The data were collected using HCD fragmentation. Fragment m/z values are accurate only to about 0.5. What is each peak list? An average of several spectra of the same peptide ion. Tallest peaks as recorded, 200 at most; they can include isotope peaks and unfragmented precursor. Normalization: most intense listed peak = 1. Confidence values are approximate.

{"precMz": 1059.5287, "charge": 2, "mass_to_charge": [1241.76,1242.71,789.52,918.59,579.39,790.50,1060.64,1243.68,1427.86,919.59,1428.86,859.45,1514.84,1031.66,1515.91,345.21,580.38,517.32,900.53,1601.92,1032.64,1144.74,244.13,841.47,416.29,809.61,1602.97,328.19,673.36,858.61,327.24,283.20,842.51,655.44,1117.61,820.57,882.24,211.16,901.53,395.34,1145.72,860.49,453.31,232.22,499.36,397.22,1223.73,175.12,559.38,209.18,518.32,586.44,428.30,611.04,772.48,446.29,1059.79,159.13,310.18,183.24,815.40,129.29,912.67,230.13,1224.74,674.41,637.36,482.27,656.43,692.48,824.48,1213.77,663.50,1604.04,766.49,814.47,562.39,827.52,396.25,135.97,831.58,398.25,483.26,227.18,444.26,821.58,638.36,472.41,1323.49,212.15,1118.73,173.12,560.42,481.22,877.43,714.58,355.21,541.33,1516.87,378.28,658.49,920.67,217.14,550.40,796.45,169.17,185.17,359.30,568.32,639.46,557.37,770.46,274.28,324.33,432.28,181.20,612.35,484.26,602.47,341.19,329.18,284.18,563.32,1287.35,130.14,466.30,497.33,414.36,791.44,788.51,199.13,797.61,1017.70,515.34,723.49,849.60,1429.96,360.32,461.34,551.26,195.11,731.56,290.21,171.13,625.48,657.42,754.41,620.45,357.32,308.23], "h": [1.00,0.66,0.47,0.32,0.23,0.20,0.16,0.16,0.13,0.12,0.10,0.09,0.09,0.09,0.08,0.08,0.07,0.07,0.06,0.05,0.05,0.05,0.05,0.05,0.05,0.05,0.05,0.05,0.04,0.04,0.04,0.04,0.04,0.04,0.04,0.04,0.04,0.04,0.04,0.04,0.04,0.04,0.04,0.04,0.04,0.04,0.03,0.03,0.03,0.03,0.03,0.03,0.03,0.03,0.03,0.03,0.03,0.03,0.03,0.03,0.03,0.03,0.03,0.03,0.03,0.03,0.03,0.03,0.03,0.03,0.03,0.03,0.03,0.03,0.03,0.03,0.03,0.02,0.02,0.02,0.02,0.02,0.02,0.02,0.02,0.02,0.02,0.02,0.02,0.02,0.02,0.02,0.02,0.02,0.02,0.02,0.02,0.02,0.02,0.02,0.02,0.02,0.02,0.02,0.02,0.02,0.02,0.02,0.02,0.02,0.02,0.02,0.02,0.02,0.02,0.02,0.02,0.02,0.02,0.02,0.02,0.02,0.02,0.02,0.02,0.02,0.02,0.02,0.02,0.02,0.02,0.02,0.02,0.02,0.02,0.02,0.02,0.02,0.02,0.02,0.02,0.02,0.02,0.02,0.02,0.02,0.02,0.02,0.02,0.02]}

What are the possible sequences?
ATQDTSSWPLIEPLPSYGR 0.99

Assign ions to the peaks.
159.13 (imm W), 173.12 (b2), 175.12 (y1), 232.22 (y2), 283.20 (b3-H2O), 378.28 (y3-NH3), 395.34 (y3), 416.29 (b4), 482.27 (y4), 499.36 (b5-H2O), 517.32 (b5), 562.39 (y5-NH3), 579.39 (y5), 580.38 (y5 13C), 673.36 (b7-H2O), 692.48 (y6), 772.48 (y7-NH3), 789.52 (y7), 790.50 (y7 13C), 859.45 (b8-H2O), 877.43 (b8), 918.59 (y8), 919.59 (y8 13C), 1031.66 (y9), 1032.64 (y9 13C), 1144.74 (y10), 1145.72 (y10 13C), 1223.73 (y11-H2O), 1241.76 (y11), 1242.71 (y11 13C), 1427.86 (y12), 1428.86 (y12 13C), 1514.84 (y13), 1515.91 (y13 13C), 1601.92 (y14), 1602.97 (y14 13C)

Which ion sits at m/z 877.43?
m/z 877.43 corresponds to b8, i.e. the first 8 residues (ATQDTSSW), charge 1+.